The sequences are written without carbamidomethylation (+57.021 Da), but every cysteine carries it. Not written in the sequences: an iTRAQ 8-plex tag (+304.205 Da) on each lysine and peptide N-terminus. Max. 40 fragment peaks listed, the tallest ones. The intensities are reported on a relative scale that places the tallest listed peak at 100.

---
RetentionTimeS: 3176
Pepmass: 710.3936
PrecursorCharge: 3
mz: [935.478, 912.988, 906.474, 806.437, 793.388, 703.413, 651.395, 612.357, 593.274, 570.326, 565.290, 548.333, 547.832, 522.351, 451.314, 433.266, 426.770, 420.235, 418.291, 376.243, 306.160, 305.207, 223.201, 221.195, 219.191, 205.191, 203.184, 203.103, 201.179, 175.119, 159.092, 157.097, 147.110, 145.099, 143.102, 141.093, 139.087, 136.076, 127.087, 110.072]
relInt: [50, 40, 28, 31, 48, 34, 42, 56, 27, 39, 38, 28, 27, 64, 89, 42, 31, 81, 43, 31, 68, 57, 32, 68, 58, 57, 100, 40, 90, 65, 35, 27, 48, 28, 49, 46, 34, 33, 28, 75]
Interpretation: DKLEEISLASEMR (confident, 99%)
Elemental formula: C77[13C]14H157N23[15N]2O30S; Error: -3.3 ppm; Order taken from the database: L3-E4, S7-L8, A9-E11
Fragment assignments: 175.119 y1; 306.160 y2; 593.274 y5; 793.388 y7; 906.474 y8; 420.235 b1; 426.770 b2^2; 547.832 b4^2; 612.357 b5^2; 703.413 b7-H2O^2; 548.333 b4^2+i

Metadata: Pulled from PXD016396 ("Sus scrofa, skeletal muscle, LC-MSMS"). The sample material stems from Sus scrofa domesticus. Sample conditions: run type: fraction series; strain: Duroc x Landrace x Large White crossbred; material: longissimus dorsi skeletal muscle; multiplexed diets: control (1.31% lysine), lysine deficiency (0.83% lysine), lysine rescue, pooled reference; fraction: 10. The digest was prepared with trypsin. Instrument: Orbitrap Fusion; fragmentation: HCD.